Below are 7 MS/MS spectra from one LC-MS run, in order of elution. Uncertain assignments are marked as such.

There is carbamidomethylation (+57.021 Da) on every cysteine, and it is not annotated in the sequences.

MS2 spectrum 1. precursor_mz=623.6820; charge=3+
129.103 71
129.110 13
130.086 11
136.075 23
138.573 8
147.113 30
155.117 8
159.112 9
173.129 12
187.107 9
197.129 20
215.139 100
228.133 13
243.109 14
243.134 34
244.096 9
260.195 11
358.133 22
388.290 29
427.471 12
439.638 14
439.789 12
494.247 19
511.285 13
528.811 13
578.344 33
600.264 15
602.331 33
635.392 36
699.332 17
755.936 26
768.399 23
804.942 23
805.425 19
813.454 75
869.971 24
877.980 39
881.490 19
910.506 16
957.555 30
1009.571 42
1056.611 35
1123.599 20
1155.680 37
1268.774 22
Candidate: LEDNQIVVSRPNDLKK at M+1
Chance of being right: 99%
Could also be: none in contention
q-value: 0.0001
Observed mass: 1868.024 Da (M+1 peak)
Fragment annotation: 215.139 [a2], 813.454 [y14++], 129.103 [y1-H2O], 877.980 [y15++], 1155.680 [y10], 1056.611 [y9], 243.134 [b2], 578.344 [y10++], 147.113 [y1], 957.555 [y8], 388.290 [y3], 755.936 [y13++], 804.942 [y14-NH3++], 358.133 [internal DNQ], 1268.774 [y11], 600.264 [b5], 243.109 [internal NQ], 528.811 [y9++], 130.086 [y1-NH3], 159.112 [internal VS-CO], 187.107 [internal VS]

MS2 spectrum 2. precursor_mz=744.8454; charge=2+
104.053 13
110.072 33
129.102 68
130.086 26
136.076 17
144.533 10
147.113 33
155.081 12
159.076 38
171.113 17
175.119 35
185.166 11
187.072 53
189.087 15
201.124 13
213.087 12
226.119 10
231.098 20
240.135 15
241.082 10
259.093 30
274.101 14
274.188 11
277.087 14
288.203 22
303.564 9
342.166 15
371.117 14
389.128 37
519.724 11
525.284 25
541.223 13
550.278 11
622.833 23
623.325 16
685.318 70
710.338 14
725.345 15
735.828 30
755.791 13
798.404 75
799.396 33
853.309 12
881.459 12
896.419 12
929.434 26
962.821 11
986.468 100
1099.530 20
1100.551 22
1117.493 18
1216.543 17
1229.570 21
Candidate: DASDLGMICGGHVR at M+1
Chance of being right: 99%
Could also be: none in contention
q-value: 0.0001
Observed mass: 1487.676 Da (M+1 peak)
Fragment annotation: 986.468 [y9], 798.404 [y7], 685.318 [y6], 187.072 [b2], 159.076 [a2], 389.128 [b4], 175.119 [y1], 110.072 [imm H], 735.828 [precursor-NH3++], 929.434 [y8], 525.284 [y5], 1099.530 [y10], 171.113 [internal LG], 371.117 [b4-H2O], 274.101 [b3], 104.053 [imm M], 541.223 [b6-H2O], 550.278 [y10++], 274.188 [y2]

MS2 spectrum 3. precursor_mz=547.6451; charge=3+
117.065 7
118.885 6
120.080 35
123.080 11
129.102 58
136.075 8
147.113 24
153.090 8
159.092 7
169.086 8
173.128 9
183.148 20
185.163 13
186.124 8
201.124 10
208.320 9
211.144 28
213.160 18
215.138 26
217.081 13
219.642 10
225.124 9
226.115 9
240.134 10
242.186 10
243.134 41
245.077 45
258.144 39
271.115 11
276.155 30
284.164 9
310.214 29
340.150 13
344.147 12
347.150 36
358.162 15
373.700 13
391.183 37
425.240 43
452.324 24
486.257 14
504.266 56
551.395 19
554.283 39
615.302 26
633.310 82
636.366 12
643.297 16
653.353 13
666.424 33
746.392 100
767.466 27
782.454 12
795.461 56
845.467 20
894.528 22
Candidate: KLPLVDEVLELDEK at M+1
Chance of being right: 99%
Could also be: none in contention
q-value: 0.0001
Observed mass: 1639.913 Da (M+1 peak)
Fragment annotation: 746.392 [y6], 633.310 [y5], 129.102 [y1-H2O], 795.461 [b7], 504.266 [y4], 245.077 [internal DE], 425.240 [internal PLVD], 243.134 [internal LE], 554.283 [internal PLVDE], 258.144 [y2-H2O], 391.183 [y3], 666.424 [b6], 276.155 [y2], 310.214 [internal PLV], 211.144 [internal LP], 767.466 [a7], 615.302 [y5-H2O], 215.138 [internal LE-CO], 147.113 [y1], 452.324 [b4], 894.528 [b8], 845.467 [y7], 183.148 [internal LP-CO], 551.395 [b5], 213.160 [internal LV], 358.162 [internal ELD], 486.257 [y4-H2O], 373.700 [y6++], 185.163 [internal LV-CO], 653.353 [internal PLVDEV], 217.081 [internal DE-CO], 340.150 [internal ELD-H2O], 344.147 [internal VDE], 242.186 [b2], 225.124 [internal LE-H2O]

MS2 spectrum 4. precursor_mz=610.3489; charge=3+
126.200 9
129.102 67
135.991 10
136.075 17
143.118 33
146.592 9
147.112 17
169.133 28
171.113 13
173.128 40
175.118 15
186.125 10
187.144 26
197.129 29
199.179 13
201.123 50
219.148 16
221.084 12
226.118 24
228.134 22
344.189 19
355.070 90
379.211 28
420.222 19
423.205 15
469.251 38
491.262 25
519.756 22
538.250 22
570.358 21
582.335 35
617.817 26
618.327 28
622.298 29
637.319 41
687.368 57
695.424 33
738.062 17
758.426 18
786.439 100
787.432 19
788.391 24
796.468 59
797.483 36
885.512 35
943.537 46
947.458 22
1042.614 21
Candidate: KGVSSVEVVFTILHAGGK at M+1
Chance of being right: 99%
Could also be: none in contention
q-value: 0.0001
Observed mass: 1828.025 Da (M+1 peak)
Fragment annotation: 786.439 [b8], 129.102 [y1-H2O], 796.468 [y8], 687.368 [b7], 943.537 [y9], 469.251 [y5], 885.512 [b9], 582.335 [y6], 695.424 [y7], 379.211 [internal LHAG], 1042.614 [y10], 344.189 [b7++], 147.112 [y1], 186.125 [b2]

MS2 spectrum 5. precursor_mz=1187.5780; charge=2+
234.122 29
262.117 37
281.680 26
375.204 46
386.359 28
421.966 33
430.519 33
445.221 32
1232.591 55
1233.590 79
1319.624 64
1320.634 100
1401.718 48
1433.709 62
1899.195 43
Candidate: NFLSSDYLISPSEFM[Oxidation]TTIYK at M+2
Chance of being right: 55%
Could also be: none of these (prob. 45%)
Observed mass: 2373.141 Da (M+2 peak)
Fragment annotation: 1320.634 [y11 13C], 1233.590 [y10 13C], 1319.624 [y11], 1232.591 [y10], 375.204 [b3], 262.117 [b2], 234.122 [a2]

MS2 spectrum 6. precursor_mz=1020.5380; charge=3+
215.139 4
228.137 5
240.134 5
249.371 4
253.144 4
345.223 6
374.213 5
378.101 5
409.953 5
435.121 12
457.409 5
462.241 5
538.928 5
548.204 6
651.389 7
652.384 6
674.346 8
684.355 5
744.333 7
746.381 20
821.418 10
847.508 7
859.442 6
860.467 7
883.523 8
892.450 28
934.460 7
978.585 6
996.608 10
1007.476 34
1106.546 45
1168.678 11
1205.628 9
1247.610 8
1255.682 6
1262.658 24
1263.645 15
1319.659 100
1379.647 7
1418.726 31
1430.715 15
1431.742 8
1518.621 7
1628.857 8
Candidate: EKQIGLTIIGM[Oxidation]DDPLVGGVVDAFEAEGLR at M+1
Chance of being right: 90%
Could also be: none in contention
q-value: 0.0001
Observed mass: 3058.592 Da (M+1 peak)
Fragment annotation: 1319.659 [y13], 1106.546 [y10], 1007.476 [y9], 1418.726 [y14], 892.450 [y8], 1430.715 [b13], 435.121 [internal GM[Oxidation]DD], 996.608 [b9], 821.418 [y7], 1628.857 [y16], 883.523 [b8], 674.346 [y6], 651.389 [b6-H2O], 345.223 [y3], 240.134 [b2-H2O], 215.139 [internal LT]

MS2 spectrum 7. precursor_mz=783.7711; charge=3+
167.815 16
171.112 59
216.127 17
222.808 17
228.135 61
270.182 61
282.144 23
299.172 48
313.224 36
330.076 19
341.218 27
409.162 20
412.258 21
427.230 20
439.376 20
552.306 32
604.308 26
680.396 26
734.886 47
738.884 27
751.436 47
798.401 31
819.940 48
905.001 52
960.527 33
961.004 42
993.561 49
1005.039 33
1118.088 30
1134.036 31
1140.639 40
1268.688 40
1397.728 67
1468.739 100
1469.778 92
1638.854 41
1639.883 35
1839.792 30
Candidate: IGVAAQGLGIAEGAFEIAKEYLK at M+1
Chance of being right: 98%
Could also be: none in contention
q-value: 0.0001
Observed mass: 2348.291 Da (M+1 peak)
Fragment annotation: 1397.728 [y12], 270.182 [b3], 228.135 [internal GVA], 171.112 [b2], 905.001 [y17++], 993.561 [y8], 819.940 [y15++], 299.172 [internal QGL], 734.886 [y13++], 751.436 [y6], 1638.854 [y15], 1268.688 [y11], 1140.639 [y9], 313.224 [a4], 552.306 [y4], 1118.088 [y22++], 341.218 [b4], 680.396 [y5], 412.258 [b5]

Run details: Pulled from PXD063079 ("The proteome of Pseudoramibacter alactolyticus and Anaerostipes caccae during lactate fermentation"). Organisms in this study: Anaerostipes caccae and Pseudoramibacter alactolyticus. Mid-exponential cell pellets lysed by bead beating in deoxycholate/B-PER, TCA precipitation, reduction/alkylation, trypsin digestion, C18 tip cleanup; label-free nanoLC-MS/MS on Q Exactive, C18, positive mode, Top10 DDA. Sample details: material: cells; time: mid-exponential phase. The proteins had been digested by trypsin. Run on Q Exactive, fragmented with HCD.